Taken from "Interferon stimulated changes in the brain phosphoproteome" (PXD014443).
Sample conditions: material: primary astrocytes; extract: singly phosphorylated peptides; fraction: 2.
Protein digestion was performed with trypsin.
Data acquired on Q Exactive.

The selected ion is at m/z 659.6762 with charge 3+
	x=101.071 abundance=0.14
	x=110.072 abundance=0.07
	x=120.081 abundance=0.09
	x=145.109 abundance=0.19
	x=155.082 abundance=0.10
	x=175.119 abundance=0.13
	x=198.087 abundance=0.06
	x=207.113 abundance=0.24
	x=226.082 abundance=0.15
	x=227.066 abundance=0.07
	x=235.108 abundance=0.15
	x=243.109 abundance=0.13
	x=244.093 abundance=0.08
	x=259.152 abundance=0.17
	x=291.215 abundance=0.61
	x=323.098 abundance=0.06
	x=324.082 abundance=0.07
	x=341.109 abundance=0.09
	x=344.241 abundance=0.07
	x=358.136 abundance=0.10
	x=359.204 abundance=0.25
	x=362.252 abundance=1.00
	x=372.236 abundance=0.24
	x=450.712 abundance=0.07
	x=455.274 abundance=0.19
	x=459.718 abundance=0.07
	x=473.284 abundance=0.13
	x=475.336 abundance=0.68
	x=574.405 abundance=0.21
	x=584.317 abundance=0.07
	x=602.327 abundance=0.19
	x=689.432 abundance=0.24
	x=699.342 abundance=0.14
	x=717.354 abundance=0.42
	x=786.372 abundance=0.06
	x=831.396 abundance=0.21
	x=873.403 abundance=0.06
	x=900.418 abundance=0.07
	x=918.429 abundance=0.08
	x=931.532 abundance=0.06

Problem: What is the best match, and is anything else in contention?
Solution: [iTRAQ4plex]-NLTEDNSQNQDVIAK[iTRAQ4plex] [99%]

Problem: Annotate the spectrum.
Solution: imm(Q) 101.071 | cleaved tag 145.109 | int QN 243.109 | int QD 244.093 | b1+ 259.152 | y1+ 291.215 | a2+ 344.241 | int NQD 358.136 | y2+ 362.252 | b2+ 372.236 | b3-H2O+ 455.274 | b3+ 473.284 | y3+ 475.336 | y4+ 574.405 | b4-H2O+ 584.317 | b4+ 602.327 | y5+ 689.432 | b5-H2O+ 699.342 | b5+ 717.354 | b6+ 831.396 | b7-H2O+ 900.418 | b7+ 918.429 | y7+ 931.532

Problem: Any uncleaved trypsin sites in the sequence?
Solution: Zero.

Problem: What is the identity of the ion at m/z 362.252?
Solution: At m/z 362.252 the ion is y2+, which denotes the last 2 residues (AK), charge 1+.

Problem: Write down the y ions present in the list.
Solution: y1, y2, y3, y4, y5 and y7.